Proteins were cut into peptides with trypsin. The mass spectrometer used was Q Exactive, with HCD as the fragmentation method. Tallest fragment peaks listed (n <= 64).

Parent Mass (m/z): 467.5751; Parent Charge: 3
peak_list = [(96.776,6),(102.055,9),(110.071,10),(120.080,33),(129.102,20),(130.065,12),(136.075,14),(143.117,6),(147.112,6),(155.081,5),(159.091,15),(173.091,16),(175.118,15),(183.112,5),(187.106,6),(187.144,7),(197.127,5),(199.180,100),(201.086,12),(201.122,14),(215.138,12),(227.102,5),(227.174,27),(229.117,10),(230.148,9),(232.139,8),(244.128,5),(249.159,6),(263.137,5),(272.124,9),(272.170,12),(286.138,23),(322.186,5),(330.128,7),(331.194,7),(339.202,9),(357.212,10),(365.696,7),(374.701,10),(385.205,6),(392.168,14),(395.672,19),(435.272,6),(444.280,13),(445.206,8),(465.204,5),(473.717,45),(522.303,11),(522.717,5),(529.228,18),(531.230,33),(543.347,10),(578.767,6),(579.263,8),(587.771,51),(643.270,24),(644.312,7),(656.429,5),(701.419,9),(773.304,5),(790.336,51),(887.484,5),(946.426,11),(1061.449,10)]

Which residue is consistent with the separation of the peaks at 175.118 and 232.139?
The step is 57.021; glycine (G) has residue mass 57.021 and matches it.

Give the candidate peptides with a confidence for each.
IILDGVFNHC[Carbamidomethyl]GR
Certainty: very high

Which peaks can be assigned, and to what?
y1 = 175.118, y2 = 232.139, y3 = 392.168, y4 = 529.228, y5 = 643.270, y6 = 790.336, y6²⁺ = 395.672, y7²⁺ = 445.206, y8 = 946.426, y8²⁺ = 473.717, y9 = 1061.449, y9²⁺ = 531.230, y10²⁺ = 587.771, y11²⁺ = 644.312, b2 = 227.174, y6-NH3 = 773.304, y8-NH3²⁺ = 465.204, y9-NH3²⁺ = 522.717, y10-H2O²⁺ = 578.767, y10-NH3²⁺ = 579.263, a2 = 199.180, int(LD-CO) = 201.122, int(LD) = 229.117, int(DGV) = 272.124, int(LDG) = 286.138, int(LDGV) = 385.205, immonium H = 110.071, immonium F = 120.080

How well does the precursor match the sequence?
The mass error is +0.3 ppm, as the calculated m/z is 467.5750.

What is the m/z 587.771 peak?
At m/z 587.771 the ion is y10²⁺, which denotes the last 10 residues (LDGVFNHCGR), charge 2+.

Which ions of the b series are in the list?
b2.

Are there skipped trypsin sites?
No site was missed.